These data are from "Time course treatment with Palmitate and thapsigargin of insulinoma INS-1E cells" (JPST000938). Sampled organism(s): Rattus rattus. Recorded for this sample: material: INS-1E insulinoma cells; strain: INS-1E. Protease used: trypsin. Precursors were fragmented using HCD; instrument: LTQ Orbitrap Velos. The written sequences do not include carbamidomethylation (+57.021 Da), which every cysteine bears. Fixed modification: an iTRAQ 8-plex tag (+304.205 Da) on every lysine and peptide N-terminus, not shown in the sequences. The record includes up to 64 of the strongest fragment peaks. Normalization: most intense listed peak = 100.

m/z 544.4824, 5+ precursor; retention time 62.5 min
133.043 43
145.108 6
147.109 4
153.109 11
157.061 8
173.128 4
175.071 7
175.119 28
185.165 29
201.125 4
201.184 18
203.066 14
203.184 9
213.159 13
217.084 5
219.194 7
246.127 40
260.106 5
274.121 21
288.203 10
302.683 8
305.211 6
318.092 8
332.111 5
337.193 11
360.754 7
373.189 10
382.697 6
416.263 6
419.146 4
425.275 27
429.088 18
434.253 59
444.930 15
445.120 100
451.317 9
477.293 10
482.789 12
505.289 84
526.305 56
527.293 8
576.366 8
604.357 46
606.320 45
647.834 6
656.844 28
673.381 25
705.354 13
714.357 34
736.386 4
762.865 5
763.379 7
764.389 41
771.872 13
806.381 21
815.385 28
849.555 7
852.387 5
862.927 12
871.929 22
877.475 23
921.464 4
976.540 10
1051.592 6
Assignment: EAVCIVLSDDTCSDEKIR
Reliability: 0.99
Could also be: none in contention
Mods: only the fixed ones; Theoretical neutral mass: 2717.3825 Da; Precursor mass error: -2.5 ppm; Share of listed intensity explained: 77%; Bond coverage: 17 of 17; Source protein: Transitional endoplasmic reticulum ATPase (Vcp, P46462); Order not shown by the fragments: none
Annotated peaks: b2 (505.289), b1 (434.253), y6++ (526.305), b3 (604.357), y7++ (606.320), Imm-C(cam) (133.043), b4 (764.389), int CI-CO (246.127), y9++ (714.357), int IV-CO (185.165), y8++ (656.844), y1 (175.119), y11++ (815.385), y4++ (425.275), b5 (877.475), y12++ (871.929), y11-H2O++ (806.381), int CI (274.121), int SD (203.066), y10++ (771.872), y9-H2O++ (705.354), int IV (213.159), y12-H2O++ (862.927), y5++ (482.789), int VCI (373.189), y2 (288.203), a2 (477.293), b6 (976.540), int SDD (318.092), a3 (576.366), int SD-CO (175.071), y10-H2O++ 13C (763.379), y4 (849.555), y3++ (360.754), cleaved tag (305.211), y6 (1051.592), y8-H2O++ (647.834), int DT (217.084), int DDT (332.111), y10-H2O++ (762.865), int VC (260.106), int SDDT (419.146), int LS-CO (173.128), a4 (736.386), int LS (201.125), y13++ (921.464)